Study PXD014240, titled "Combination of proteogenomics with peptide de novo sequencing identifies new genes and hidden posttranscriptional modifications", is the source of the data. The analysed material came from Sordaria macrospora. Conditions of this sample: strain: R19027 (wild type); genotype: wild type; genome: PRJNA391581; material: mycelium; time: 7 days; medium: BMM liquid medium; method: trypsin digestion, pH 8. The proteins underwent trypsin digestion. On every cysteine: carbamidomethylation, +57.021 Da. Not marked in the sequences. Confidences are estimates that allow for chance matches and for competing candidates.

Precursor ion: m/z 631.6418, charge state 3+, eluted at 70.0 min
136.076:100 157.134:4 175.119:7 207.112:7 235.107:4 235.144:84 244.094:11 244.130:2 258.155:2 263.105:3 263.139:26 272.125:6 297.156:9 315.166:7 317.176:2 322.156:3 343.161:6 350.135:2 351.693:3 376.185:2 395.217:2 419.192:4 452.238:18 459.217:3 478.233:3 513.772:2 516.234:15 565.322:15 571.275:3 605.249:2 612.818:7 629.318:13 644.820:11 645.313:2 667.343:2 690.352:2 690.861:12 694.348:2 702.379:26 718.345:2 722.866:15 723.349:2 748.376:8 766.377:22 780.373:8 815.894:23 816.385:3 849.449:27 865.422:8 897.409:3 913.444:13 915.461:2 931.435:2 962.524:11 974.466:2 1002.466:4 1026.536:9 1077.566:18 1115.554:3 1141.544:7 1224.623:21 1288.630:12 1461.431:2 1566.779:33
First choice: VYADGVFDLFHLGHM[Oxidation]R
Confidence in the match: 99%
Close rivals: none
Mods: oxidation on M15 | Elemental formula: C87H125N23O23S | Monoisotopic mass: 1891.9039 Da | Matched intensity: 90% | Protein match: choline-phosphate cytidylyltransferase (SMACR_06307, A0A8S8ZWH1) | Protein's organism: Sordaria macrospora
Annotation: 136.076 (Y immonium); 235.144 (a2); 1566.779 (y14-CH4SO); 849.449 (y7-CH4SO); 263.139 (b2); 702.379 (y6-CH4SO); 815.894 (y14++); 766.377 (y6); 1224.623 (y10-CH4SO); 1077.566 (y9-CH4SO); 452.238 (y4-CH4SO); 516.234 (y4); 565.322 (y5-CH4SO); 722.866 (y12++); 913.444 (y7); 629.318 (y5); 690.861 (y12-CH4SO++); 1288.630 (y10); 644.820 (y10++); 244.094 (internal ADG); 1026.536 (y8); 780.373 (y13++); 748.376 (y13-CH4SO++); 865.422 (y15-CH4SO++); 207.112 (internal YA-CO); 1141.544 (y9); 315.166 (y5++); 612.818 (y10-CH4SO++); 175.119 (y1); 272.125 (internal DGV); 343.161 (internal ADGV); 235.107 (internal YA); 419.192 (internal DGVF); 322.156 (y2); 459.217 (y3); 571.275 (y9++); 897.409 (y15++); 350.135 (internal YAD); 395.217 (y3-CH4SO); 513.772 (y8++); 376.185 (internal FDL); 694.348 (y11++); 258.155 (y2-CH4SO)